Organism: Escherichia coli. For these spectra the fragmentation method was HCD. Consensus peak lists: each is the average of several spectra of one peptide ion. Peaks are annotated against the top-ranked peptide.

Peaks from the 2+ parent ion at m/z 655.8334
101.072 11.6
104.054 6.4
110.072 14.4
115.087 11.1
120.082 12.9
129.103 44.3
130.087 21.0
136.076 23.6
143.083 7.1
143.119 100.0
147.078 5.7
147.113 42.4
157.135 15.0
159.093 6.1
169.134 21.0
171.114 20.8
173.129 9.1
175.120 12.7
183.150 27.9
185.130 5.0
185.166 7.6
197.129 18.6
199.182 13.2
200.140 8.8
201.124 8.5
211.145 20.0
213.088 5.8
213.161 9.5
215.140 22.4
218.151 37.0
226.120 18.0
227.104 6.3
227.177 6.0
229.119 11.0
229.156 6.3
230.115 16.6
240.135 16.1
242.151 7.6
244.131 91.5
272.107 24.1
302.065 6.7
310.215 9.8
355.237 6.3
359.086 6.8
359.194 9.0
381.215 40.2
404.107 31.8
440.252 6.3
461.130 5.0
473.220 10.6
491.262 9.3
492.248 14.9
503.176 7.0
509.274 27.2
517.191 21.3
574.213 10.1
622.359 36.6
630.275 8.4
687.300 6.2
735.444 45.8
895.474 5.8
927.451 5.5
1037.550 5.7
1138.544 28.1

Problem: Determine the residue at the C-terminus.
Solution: Lysine, i.e. K.

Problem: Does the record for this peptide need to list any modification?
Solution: Nope.

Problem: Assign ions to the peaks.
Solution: 147.113 -> y(1), 218.151 -> y(2), 381.215 -> y(3), 509.274 -> y(4), 622.359 -> y(5), 735.444 -> y(6), 895.474 -> y(8), 1037.550 -> y(10), 171.114 -> b(2), 473.220 -> b(6), 129.103 -> y(1)-H2O, 130.087 -> y(1)-NH3, 200.140 -> y(2)-H2O, 201.124 -> y(2)-NH3, 491.262 -> y(4)-H2O, 492.248 -> y(4)-NH3, 143.119 -> a(2), 355.237 -> internal LLQ, 101.072 -> imm(Q), 136.076 -> imm(Y)

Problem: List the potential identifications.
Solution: GLCAAGCLLQYAK (99%)

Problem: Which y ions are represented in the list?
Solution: y1, y2, y3, y4, y5, y6, y8 and y10.

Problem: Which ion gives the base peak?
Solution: m/z 143.119 is identified as a(2), representing the first 2 residues (GL), charge 1+, minus CO.

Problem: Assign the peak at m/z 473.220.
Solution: m/z 473.220, ion b(6), the first 6 residues (GLCAAG), charge 1+.